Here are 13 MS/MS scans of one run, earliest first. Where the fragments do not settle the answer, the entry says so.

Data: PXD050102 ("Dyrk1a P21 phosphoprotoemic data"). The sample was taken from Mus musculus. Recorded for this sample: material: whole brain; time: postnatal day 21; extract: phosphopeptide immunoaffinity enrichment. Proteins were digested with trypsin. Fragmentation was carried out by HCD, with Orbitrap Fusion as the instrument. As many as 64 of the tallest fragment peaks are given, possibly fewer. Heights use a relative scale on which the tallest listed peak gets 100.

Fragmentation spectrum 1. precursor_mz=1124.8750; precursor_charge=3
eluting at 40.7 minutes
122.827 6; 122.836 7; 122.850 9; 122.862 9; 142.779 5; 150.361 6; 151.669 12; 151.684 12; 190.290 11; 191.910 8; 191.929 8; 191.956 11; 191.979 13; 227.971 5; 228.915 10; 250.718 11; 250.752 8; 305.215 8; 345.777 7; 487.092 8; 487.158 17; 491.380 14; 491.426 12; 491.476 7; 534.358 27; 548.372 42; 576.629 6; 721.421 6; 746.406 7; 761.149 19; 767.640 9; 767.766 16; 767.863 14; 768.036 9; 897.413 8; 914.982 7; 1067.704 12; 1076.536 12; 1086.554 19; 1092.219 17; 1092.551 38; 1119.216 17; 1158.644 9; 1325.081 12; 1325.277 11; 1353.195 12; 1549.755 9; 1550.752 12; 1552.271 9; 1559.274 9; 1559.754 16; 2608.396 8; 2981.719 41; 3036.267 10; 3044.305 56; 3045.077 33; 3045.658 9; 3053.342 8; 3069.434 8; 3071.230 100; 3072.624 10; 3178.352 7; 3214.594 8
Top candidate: (tmtpro)-DSPIQSC(cam)QDLTPVSHSQSETQM(ox)GSK(tmtpro) at M+1
Confidence: 30%
Other contenders: (tmtpro)-ELPPGIGDMAELM(ox)GGQDQHMDERDVRR (confidence 15%); (tmtpro)-DSPIQSC(cam)Q(deam)DLTPVSHSQSETQM(ox)GSK(tmtpro) (confidence 5%); (tmtpro)-DSPIQSC(cam)QDLTPVSHSQSETQ(deam)M(ox)GSK(tmtpro) (confidence 5%)
Measured neutral mass: 3371.603 Da (M+1 peak)
Identified fragments, assuming the first: 305.215 is whole tag; 1076.536 is y17^2; 1092.551 is b7; 1549.755 is b11; 1550.752 is b11 13C

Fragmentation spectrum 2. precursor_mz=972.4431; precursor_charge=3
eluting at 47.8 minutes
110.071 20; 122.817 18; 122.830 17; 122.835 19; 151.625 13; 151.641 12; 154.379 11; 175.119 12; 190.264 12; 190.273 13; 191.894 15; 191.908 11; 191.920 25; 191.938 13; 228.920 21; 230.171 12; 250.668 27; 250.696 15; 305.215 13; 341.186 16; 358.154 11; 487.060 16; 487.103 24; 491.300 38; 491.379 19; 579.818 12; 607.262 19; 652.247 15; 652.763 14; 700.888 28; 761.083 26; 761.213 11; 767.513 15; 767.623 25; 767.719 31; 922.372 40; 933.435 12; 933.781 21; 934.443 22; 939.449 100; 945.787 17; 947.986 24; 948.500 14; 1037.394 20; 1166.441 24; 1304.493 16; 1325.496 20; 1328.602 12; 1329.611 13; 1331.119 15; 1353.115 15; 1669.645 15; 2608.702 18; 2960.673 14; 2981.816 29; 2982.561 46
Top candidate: (tmtpro)-QRFPAQGS(ph)IEIHEDGEEGC(cam)SQR at M+1
Confidence: 90%
Chemical formula: C111[13C]7H186N35[15N]2O45PS
Calculated mass: 2913.3037 Da
Intensity explained: 29%
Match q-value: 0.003
Measured neutral mass: 2914.307 Da (M+1 peak)
Order not fixed by the main ion series: Q1-I11, G15-E17, G18-Q21
Identified fragments: 110.071 is imm(H); 175.119 is y1; 305.215 is whole tag; 579.818 is b8-H3PO4^2; 607.262 is y5; 652.247 is y11^2; 700.888 is b10-H3PO4^2; 922.372 is y8; 939.449 is b13^2; 947.986 is b14-H3PO4^2; 1037.394 is y9; 1166.441 is y10

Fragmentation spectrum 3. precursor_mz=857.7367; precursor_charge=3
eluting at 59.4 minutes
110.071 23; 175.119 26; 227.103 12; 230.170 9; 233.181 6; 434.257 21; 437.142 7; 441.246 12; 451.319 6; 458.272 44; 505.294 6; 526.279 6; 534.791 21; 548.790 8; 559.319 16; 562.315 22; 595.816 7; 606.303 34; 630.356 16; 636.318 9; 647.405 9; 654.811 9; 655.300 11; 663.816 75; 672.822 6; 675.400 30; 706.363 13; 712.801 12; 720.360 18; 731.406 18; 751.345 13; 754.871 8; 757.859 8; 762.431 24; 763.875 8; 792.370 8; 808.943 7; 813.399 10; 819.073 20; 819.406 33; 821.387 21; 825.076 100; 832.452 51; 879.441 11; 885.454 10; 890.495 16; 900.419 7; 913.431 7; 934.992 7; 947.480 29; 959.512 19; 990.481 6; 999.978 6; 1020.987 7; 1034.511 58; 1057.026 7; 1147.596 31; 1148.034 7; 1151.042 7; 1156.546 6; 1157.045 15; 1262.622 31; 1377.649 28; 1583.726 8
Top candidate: (tmtpro)-EAGLSQSHDDLS(ph)N(deam)TTATPSVR
Confidence: 75%
Other contenders: (tmtpro)-EAGLSQS(ph)HDDLSNTTATPSVR at M+1 (confidence 15%)
Measured neutral mass: 2570.188 Da
Identified fragments, assuming the first: 110.071 is imm(H); 175.119 is y1; 434.257 is b1; 441.246 is y4-NH3; 458.272 is y4; 505.294 is b2; 548.790 is b8-H2O^2; 559.319 is y5; 562.315 is b3; 606.303 is b9-H2O^2; 630.356 is y6; 647.405 is a4; 663.816 is b10-H2O^2; 672.822 is b10^2; 675.400 is b4; 720.360 is b11-H2O^2; 731.406 is y7; 762.431 is b5; 763.875 is b12-H3PO4^2; 792.370 is y15-H3PO4^2; 821.387 is b13-H3PO4^2; 825.076 is p-H3PO4^3; 832.452 is y8; 890.495 is b6; 947.480 is y9; 959.512 is b7-H2O; 1583.726 is y15-H3PO4

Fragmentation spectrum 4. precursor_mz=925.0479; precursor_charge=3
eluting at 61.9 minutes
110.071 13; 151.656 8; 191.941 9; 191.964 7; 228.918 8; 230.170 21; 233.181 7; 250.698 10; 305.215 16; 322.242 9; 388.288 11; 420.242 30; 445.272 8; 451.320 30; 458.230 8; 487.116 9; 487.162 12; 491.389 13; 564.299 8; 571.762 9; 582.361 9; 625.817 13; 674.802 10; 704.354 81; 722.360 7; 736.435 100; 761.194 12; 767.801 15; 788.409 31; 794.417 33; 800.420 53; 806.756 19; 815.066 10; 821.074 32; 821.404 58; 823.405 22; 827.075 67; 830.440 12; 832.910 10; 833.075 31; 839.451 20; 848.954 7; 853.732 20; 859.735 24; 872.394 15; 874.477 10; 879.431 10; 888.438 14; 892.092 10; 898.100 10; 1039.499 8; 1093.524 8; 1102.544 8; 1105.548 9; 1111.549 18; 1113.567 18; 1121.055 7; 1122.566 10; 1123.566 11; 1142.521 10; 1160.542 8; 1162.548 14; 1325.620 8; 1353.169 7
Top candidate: (tmtpro)-DGSGTPS(ph)RHS(ph)LS(ph)GSS(ph)PGMK(tmtpro)
Confidence: 30%
Other contenders: (tmtpro)-DGSGTPS(ph)RHS(ph)LSGS(ph)S(ph)PGMK(tmtpro) (confidence 25%); (tmtpro)-DGSGT(ph)PSRHS(ph)LS(ph)GSS(ph)PGMK(tmtpro) (confidence 15%); (tmtpro)-DGSGT(ph)PSRHS(ph)LSGS(ph)S(ph)PGMK(tmtpro) (confidence 15%)
Measured neutral mass: 2772.122 Da
Identified fragments, assuming the first: 110.071 is imm(H); 305.215 is whole tag; 420.242 is b1; 451.320 is y1; 564.299 is b3; 571.762 is b8^2; 582.361 is y2; 674.802 is b10-H3PO4^2; 704.354 is b5-H2O; 722.360 is b5; 736.435 is y4; 888.438 is b7-H3PO4; 1142.521 is b8

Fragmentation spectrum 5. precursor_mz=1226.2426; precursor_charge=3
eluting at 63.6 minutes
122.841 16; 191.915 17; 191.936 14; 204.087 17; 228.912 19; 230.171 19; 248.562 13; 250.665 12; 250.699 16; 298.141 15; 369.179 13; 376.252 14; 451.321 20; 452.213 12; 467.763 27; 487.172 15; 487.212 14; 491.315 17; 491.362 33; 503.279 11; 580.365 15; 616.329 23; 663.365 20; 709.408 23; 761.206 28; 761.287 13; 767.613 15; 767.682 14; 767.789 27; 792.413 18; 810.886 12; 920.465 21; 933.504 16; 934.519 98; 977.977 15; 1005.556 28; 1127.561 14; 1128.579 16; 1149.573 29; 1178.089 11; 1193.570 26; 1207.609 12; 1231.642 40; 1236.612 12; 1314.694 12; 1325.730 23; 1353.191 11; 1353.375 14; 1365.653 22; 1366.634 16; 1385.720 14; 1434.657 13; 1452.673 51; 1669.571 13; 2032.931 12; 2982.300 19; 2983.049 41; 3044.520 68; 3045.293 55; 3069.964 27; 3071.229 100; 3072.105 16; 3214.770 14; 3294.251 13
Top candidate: (tmtpro)-ASEAEQTQSESPAAEEATAAT(ph)PEAPQEEK(tmtpro) at M+1
Confidence: 98%
Chemical formula: C137[13C]14H242N35[15N]4O64P
Calculated mass: 3674.6970 Da
Intensity explained: 39%
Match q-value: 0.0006
Measured neutral mass: 3675.706 Da (M+1 peak)
Order not fixed by the main ion series: S2-A4, T7-Q8, P12-T21, P22-E23, P25-Q26
Identified fragments: 298.141 is int. PEA; 369.179 is int. PAAE; 376.252 is b1; 451.321 is y1; 467.763 is y5^2; 487.212 is int. EQTQ; 503.279 is y6^2; 580.365 is y2; 616.329 is y8^2; 663.365 is b4; 709.408 is y3; 792.413 is b5; 920.465 is b6; 934.519 is y5; 1005.556 is y6; 1149.573 is b8; 1231.642 is y8; 1236.612 is b9; 1314.694 is y9-H3PO4; 1365.653 is b10; 1385.720 is y10-H3PO4; 1434.657 is b11-H2O; 1452.673 is b11

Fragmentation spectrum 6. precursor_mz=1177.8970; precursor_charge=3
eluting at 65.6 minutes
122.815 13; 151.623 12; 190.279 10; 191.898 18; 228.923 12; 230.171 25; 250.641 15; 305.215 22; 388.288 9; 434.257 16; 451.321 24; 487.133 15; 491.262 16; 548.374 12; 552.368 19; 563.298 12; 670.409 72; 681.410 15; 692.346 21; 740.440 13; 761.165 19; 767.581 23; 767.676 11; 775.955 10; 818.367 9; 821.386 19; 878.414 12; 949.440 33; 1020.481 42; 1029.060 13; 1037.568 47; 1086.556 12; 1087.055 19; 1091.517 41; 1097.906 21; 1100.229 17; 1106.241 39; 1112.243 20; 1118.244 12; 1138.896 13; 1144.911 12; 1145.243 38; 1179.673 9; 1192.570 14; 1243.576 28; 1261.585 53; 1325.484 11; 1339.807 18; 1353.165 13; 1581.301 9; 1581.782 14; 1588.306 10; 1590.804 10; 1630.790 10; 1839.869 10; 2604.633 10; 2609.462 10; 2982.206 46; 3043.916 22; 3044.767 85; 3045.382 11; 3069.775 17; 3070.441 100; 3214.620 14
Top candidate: (tmtpro)-EEEEGAAATS(ph)PPAEEAAS(ph)PEK(tmtpro)ETK(tmtpro) at M+1
Confidence: 99%
Chemical formula: C125[13C]21H237N29[15N]6O60P2
Calculated mass: 3529.6572 Da
Intensity explained: 42%
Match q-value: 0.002
Measured neutral mass: 3530.669 Da (M+1 peak)
Order not fixed by the main ion series: P11-S18, P19-K21
Identified fragments: 305.215 is whole tag; 434.257 is b1; 451.321 is y1; 552.368 is y2; 563.298 is b2; 670.409 is y6^2; 681.410 is y3; 692.346 is b3; 740.440 is y8-H3PO4^2; 775.955 is y9-H3PO4^2; 821.386 is b4; 878.414 is b5; 949.440 is b6; 1020.481 is b7; 1037.568 is y14-H3PO4^2; 1086.556 is y14^2; 1087.055 is y14^2 13C; 1091.517 is b8; 1144.911 is p-H3PO4^3; 1145.243 is p-H3PO4^3 13C; 1192.570 is b9; 1261.585 is b10-H3PO4; 1339.807 is y6

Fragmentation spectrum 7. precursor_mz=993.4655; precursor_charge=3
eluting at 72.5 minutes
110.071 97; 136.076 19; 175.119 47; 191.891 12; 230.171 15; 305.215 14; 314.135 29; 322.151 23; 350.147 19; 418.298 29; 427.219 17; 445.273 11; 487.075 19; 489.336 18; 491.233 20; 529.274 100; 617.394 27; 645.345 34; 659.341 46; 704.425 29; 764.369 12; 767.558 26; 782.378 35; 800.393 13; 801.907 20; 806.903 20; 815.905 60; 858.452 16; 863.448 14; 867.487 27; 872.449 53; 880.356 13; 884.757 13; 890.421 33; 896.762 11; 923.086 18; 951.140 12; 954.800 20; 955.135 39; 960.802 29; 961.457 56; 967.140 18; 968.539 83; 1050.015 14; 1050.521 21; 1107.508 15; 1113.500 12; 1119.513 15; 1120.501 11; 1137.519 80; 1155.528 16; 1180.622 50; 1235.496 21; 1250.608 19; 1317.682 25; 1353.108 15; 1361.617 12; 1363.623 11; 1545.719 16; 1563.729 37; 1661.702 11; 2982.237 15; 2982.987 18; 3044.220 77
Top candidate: (tmtpro)-LAQSYTPDHPSELPEEPSS(ph)PQER
Confidence: 90%
Other contenders: (tmtpro)-LAQSYTPDHPSELPEEPS(ph)SPQER (confidence 10%)
Chemical formula: C119[13C]7H194N31[15N]2O48P
Calculated mass: 2977.3667 Da
Intensity explained: 63%
Measured neutral mass: 2977.375 Da
Order not fixed by the main ion series: P7-D8, P10-E12, P14-E16, P17-S19, P20-E22
Identified fragments, assuming the first: 110.071 is imm(H); 136.076 is imm(Y); 175.119 is y1; 305.215 is whole tag; 314.135 is int. TPD; 322.151 is int. HPS; 350.147 is int. PDH; 418.298 is b1; 427.219 is int. PSEL; 489.336 is b2; 529.274 is y4; 617.394 is b3; 659.341 is b9^2; 704.425 is b4; 782.378 is y7-H3PO4; 806.903 is b12-H2O^2; 815.905 is b12^2; 863.448 is b13-H2O^2; 867.487 is b5; 872.449 is b13^2; 880.356 is y7; 960.802 is p-H3PO4^3; 968.539 is b6; 1050.015 is b16^2; 1050.521 is b16^2 13C; 1137.519 is y10-H3PO4; 1180.622 is b8; 1235.496 is y10; 1250.608 is y11-H3PO4; 1317.682 is b9; 1563.729 is y14-H3PO4; 1661.702 is y14

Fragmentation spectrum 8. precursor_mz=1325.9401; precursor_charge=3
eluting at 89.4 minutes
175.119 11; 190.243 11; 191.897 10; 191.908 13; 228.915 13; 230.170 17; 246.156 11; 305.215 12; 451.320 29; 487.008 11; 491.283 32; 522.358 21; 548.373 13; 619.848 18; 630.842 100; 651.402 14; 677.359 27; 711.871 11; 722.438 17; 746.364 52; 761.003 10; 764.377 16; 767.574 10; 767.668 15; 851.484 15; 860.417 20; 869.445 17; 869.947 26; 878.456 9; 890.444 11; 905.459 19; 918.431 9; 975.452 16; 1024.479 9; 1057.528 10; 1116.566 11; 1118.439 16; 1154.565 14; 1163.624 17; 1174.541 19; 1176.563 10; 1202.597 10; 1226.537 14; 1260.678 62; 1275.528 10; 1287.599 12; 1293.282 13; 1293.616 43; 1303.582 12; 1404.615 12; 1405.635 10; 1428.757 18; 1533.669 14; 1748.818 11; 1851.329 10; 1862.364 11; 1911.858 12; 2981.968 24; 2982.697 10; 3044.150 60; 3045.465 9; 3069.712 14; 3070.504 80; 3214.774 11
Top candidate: (tmtpro)-K(tmtpro)QEEDDS(ph)LSDAGTYTIETEAQDQEVEEAR at M+1
Confidence: 85%
Chemical formula: C149[13C]14H259N38[15N]4O70P
Calculated mass: 3973.8087 Da
Intensity explained: 20%
Measured neutral mass: 3974.798 Da (M+1 peak)
Order not fixed by the main ion series: K1-D5, S7-D10, A11-I16, A20-Q21, Q23-E27
Identified fragments: 175.119 is y1; 246.156 is y2; 305.215 is whole tag; 619.848 is b5^2; 677.359 is b6^2; 711.871 is b7-H3PO4^2; 860.417 is y7; 869.445 is b10-H3PO4^2; 869.947 is b10-H3PO4^2 13C; 918.431 is b10^2; 975.452 is y8; 1024.479 is b13-NH3^2; 1174.541 is y10; 1303.582 is y11; 1404.615 is y12; 1533.669 is y13

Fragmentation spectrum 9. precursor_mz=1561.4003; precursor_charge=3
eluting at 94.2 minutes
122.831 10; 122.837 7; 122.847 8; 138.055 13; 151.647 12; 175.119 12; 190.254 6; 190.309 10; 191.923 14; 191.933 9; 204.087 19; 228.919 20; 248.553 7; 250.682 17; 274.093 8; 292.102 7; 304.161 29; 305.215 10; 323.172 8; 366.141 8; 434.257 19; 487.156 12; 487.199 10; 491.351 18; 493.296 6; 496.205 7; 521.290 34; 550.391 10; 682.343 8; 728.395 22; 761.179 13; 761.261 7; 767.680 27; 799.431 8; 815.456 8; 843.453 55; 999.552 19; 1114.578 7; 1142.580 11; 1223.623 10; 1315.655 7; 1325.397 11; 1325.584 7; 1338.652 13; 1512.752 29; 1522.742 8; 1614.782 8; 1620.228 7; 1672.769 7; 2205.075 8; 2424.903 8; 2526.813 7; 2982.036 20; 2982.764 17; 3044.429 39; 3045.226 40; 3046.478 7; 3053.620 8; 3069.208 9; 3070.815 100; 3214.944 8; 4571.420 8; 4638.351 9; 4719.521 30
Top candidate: (tmtpro)-ESPPQPPADDGAEEPGSETSDAK(tmtpro)ST(ph)PTAEDVTAPLVDER at M+1
Confidence: 60%
Other contenders: (tmtpro)-ESPPQPPADDGAEEPGSETSDAK(tmtpro)S(ph)TPTAEDVTAPLVDER at M+1 (confidence 20%)
Measured neutral mass: 4681.179 Da (M+1 peak)
Identified fragments, assuming the first: 175.119 is y1; 304.161 is y2; 305.215 is whole tag; 323.172 is int. PPQ; 434.257 is b1; 493.296 is a2; 496.205 is int. PPADD; 521.290 is b2; 728.395 is y6; 799.431 is y7; 815.456 is a5; 843.453 is b5; 999.552 is y9; 1114.578 is y10; 1142.580 is y18^2; 1223.623 is b9; 1338.652 is b10; 1512.752 is y14

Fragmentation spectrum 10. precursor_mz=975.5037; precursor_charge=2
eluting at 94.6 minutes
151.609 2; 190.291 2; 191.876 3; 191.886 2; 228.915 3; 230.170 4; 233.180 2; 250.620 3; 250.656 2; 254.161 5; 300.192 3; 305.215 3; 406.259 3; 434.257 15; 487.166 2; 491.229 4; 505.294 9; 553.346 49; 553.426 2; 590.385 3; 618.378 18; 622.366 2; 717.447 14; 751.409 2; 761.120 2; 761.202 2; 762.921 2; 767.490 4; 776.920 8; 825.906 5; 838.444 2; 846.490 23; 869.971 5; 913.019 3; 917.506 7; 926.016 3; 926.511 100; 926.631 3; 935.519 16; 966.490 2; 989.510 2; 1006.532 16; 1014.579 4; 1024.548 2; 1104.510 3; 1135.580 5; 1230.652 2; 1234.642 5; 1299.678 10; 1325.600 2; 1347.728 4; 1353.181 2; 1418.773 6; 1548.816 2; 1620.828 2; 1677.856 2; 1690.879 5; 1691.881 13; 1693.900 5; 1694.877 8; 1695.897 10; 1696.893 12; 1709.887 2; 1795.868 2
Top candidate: (tmtpro)-EALVEPASES(ph)PRPAL
Confidence: 99%
Chemical formula: C76[13C]7H138N19[15N]2O30P
Calculated mass: 1948.9832 Da
Intensity explained: 68%
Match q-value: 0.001
Measured neutral mass: 1948.993 Da
Order not fixed by the main ion series: P6-A7, S8-E9, P11-R12, P13-L15
Identified fragments: 254.161 is int. PR; 300.192 is y3; 305.215 is whole tag; 406.259 is a1; 434.257 is b1; 505.294 is b2; 553.346 is y5; 590.385 is a3; 618.378 is b3; 622.366 is y6-H3PO4; 717.447 is b4; 751.409 is y7-H3PO4; 776.920 is b12-H3PO4^2; 825.906 is b12^2; 838.444 is y8-H3PO4; 846.490 is b5; 926.511 is p-H3PO4^2; 966.490 is p-H2O^2; 1006.532 is y10-H3PO4; 1014.579 is b7; 1104.510 is y10; 1135.580 is y11-H3PO4; 1230.652 is b9; 1234.642 is y12-H3PO4; 1299.678 is b10-H3PO4; 1347.728 is y13-H3PO4; 1418.773 is y14-H3PO4

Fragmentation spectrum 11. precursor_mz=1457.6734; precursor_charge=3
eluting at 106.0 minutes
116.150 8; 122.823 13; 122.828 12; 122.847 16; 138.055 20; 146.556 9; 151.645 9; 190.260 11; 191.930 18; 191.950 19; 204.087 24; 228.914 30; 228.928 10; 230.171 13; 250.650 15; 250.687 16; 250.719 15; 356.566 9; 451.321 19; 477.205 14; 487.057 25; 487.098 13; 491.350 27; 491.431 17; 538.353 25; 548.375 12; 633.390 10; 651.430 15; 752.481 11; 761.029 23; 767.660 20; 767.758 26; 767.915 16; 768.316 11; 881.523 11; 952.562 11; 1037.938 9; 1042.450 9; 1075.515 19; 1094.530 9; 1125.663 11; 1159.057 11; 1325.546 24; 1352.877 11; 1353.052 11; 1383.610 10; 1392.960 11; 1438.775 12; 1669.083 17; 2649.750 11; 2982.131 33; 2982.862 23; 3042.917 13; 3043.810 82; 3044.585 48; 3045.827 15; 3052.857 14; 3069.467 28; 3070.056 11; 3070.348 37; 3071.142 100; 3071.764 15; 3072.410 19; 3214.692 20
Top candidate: (tmtpro)-SLQDDT(ph)EPENGSDISSAENEQTEADQATAAETLSK(tmtpro) at M+1
Confidence: 40%
Other contenders: (tmtpro)-SLQDDT(ph)EPEN(deam)GSDISSAENEQTEADQATAAETLSK(tmtpro) (confidence 25%); (tmtpro)-SLQDDTEPENGS(ph)DISSAENEQTEADQATAAETLSK(tmtpro) at M+1 (confidence 5%)
Measured neutral mass: 4369.998 Da (M+1 peak)
Identified fragments, assuming the first: 451.321 is y1; 538.353 is y2; 633.390 is b3; 651.430 is y3; 752.481 is y4; 881.523 is y5; 952.562 is y6; 1075.515 is b7-H3PO4; 1438.775 is y11

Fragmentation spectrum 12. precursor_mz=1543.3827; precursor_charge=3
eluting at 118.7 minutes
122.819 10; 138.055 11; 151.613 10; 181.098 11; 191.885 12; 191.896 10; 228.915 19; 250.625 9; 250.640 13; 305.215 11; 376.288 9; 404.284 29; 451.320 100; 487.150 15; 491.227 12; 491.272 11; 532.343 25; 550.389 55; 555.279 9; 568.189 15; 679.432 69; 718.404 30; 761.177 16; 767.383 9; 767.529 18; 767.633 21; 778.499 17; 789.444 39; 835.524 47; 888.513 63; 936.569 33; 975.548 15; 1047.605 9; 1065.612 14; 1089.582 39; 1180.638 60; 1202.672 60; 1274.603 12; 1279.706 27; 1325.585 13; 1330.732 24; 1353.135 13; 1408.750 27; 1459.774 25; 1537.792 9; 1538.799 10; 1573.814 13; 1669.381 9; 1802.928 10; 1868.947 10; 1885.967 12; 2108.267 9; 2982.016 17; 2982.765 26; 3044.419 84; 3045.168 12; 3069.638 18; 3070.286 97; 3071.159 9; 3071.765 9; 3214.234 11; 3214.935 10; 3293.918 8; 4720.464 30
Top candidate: (tmtpro)-DC(cam)LC(cam)QLC(cam)AQPMSSS(ph)PK(tmtpro)EASC(cam)SSNC(cam)AGC(cam)GRDIK(tmtpro) at M+1
Confidence: 20%
Other contenders: (tmtpro)-DC(cam)LC(cam)QLC(cam)AQPMS(ph)SSPK(tmtpro)EASC(cam)SSNC(cam)AGC(cam)GRDIK(tmtpro) at M+1 (confidence 10%); (tmtpro)-DC(cam)LC(cam)QLC(cam)AQPMSSSPK(tmtpro)EAS(ph)C(cam)SSNC(cam)AGC(cam)GRDIK(tmtpro) at M+1 (confidence 10%); (tmtpro)-DC(cam)LC(cam)QLC(cam)AQPMSS(ph)SPK(tmtpro)EASC(cam)SSNC(cam)AGC(cam)GRDIK(tmtpro) at M+1 (confidence 5%)
Measured neutral mass: 4627.126 Da (M+1 peak)
Identified fragments, assuming the first: 305.215 is whole tag; 451.320 is y1; 679.432 is y3; 835.524 is y4; 1180.638 is y8; 1325.585 is b8

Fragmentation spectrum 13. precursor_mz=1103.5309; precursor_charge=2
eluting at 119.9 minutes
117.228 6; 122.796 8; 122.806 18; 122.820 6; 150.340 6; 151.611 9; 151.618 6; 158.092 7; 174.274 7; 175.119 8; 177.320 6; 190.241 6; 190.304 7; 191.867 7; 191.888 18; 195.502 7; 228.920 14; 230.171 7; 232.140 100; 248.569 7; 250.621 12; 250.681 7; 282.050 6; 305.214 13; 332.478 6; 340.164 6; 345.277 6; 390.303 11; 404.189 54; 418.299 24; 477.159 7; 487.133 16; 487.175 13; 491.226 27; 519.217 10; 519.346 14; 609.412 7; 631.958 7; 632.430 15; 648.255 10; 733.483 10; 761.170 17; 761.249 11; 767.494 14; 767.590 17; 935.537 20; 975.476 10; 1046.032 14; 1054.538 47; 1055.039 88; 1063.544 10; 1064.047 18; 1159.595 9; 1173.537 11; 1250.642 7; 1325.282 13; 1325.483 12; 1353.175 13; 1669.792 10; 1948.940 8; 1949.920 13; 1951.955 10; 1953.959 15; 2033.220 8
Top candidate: (tmtpro)-LTLTSDES(ph)TLIEDGN(deam)GR
Confidence: 80%
Measured neutral mass: 2205.047 Da
Identified fragments: 158.092 is y1-NH3; 175.119 is y1; 232.140 is y2; 305.214 is whole tag; 390.303 is a1; 404.189 is y4; 418.299 is b1; 519.217 is y5; 519.346 is b2; 632.430 is b3; 648.255 is y6; 733.483 is b4; 935.537 is b6; 975.476 is y9; 1054.538 is p-H3PO4^2; 1055.039 is p-H3PO4^2 13C; 1173.537 is y11-H3PO4